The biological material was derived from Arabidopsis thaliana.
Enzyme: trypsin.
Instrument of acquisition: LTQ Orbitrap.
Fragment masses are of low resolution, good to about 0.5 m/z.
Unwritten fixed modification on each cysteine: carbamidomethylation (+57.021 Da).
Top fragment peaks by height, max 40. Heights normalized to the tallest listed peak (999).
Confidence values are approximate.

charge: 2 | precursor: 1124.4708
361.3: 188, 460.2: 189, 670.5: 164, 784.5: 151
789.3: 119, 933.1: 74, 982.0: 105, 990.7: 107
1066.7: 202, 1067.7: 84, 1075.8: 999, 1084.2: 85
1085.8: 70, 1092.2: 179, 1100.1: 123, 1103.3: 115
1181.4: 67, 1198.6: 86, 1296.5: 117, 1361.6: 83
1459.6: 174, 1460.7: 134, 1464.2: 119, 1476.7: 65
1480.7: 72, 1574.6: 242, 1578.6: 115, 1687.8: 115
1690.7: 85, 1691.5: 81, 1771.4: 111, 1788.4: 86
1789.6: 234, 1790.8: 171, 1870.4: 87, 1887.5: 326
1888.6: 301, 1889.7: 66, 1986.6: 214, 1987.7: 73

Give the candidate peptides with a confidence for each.
AVDAGM[Oxidation]LDYDS[Phospho]DDNPIVVDK
Probability: 0.99
Alternatives: none

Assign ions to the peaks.
1075.8 (parent-H3PO4 2+), 1887.5 (b17), 1888.6 (b17 isotope), 1574.6 (y13), 1789.6 (b17-H3PO4), 1986.6 (b18), 460.2 (y4), 361.3 (y3), 1459.6 (y12), 1790.8 (b17-H3PO4 isotope), 670.5 (y6), 784.5 (y7), 1460.7 (y12 isotope), 789.3 (b8), 1296.5 (y11), 1578.6 (b14), 1687.8 (y14), 1771.4 (b16-NH3), 990.7 (y18-H3PO4 2+), 982.0 (y17 2+), 1198.6 (y11-H3PO4), 1788.4 (b16), 1690.7 (b16-H3PO4), 1361.6 (y12-H3PO4), 1691.5 (b16-H3PO4 isotope), 933.1 (y17-H3PO4 2+), 1987.7 (b18 isotope), 1480.7 (b14-H3PO4), 1181.4 (y10), 1476.7 (y13-H3PO4)

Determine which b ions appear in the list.
b8, b14, b16, b17 and b18.

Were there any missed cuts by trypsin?
None.

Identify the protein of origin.
DEAD-box ATP-dependent RNA helicase 24 (RH24, O22907), residues 150 to 169 (other genes whose proteins hold it: 2).

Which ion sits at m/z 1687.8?
That's y14 at m/z 1687.8, in other words the last 14 residues (LDYDSDDNPIVVDK), charge 1+.